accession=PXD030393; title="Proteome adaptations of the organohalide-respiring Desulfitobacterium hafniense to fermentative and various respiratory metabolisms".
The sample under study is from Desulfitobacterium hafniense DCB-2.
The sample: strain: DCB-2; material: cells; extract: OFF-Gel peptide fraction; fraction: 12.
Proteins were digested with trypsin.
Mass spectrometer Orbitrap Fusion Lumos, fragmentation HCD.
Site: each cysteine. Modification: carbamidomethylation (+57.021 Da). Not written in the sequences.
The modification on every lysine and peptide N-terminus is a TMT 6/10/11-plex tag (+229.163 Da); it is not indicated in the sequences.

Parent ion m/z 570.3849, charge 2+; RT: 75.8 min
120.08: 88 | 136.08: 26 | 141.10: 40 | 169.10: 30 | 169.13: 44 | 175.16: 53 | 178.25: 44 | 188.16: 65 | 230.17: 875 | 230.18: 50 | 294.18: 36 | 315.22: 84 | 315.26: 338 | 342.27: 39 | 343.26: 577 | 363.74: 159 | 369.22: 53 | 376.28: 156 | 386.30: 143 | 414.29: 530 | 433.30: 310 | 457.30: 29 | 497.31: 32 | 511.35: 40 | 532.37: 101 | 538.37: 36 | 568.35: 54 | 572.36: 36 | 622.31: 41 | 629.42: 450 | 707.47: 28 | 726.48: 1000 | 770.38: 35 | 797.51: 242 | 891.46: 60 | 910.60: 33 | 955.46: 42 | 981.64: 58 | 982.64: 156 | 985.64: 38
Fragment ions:
376.28  y1 +K
433.30  y2 +G
532.37  y3 +V
629.42  y4 +P
315.22  y4++
726.48  y5 +P
363.74  y5++
797.51  y6 +A
343.26  b1 +L
414.29  b2 +A
511.35  b3 +P
707.47  b5 +PV
315.26  a1
386.30  a2
141.10  internal-AP-CO
169.10  internal-AP
294.18  internal-PPV
230.17  tag ion
First choice: LAPPVGK, probability 99%
Modified residues: only the fixed ones
Chemical formula: C48[13C]8H96N10[15N]2O12
Calculated monoisotopic mass: 1138.7480 Da
Precursor mass error: +6.4 ppm
Share of listed intensity explained: 82%
Bonds covered: 6 of 6
Organism: Desulfitobacterium hafniense
Neutral mass: 1138.755 Da
Peptide ends: one end was not made by the enzyme